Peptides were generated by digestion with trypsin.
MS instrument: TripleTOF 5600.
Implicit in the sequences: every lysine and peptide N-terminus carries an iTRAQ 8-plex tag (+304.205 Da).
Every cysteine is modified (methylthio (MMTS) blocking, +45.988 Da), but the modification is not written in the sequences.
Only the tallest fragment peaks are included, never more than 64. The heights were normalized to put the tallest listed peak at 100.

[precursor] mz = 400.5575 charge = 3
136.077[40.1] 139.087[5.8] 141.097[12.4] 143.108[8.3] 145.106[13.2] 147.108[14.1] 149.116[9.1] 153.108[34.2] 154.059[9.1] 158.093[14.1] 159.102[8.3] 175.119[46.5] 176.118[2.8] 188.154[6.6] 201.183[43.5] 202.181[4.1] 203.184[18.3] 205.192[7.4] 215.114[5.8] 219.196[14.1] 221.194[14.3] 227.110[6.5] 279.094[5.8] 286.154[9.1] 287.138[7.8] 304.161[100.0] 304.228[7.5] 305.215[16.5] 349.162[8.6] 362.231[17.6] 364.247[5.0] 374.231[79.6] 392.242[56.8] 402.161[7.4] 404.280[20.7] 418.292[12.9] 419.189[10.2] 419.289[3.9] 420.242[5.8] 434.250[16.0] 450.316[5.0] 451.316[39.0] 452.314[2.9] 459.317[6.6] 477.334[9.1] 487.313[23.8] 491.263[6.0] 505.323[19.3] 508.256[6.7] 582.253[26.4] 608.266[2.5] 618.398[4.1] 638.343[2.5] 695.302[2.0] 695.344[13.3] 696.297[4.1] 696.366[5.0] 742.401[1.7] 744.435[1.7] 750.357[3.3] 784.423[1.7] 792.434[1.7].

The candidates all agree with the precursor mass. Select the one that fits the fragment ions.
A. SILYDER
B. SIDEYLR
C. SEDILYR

Choice A, SILYDER. Matched b and y ions: 7 for A, 4 for B and 2 for C.

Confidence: 99%
Assignments: 136.077 (immonium Y), 158.093 (y1-NH3), 175.119 (y1), 286.154 (y2-H2O), 287.138 (y2-NH3), 304.161 (y2), 305.215 (tag ion), 364.247 (a1), 392.242 (b1), 402.161 (y3-NH3), 419.189 (y3), 477.334 (a2), 487.313 (b2-H2O), 505.323 (b2), 582.253 (y4), 695.344 (y5)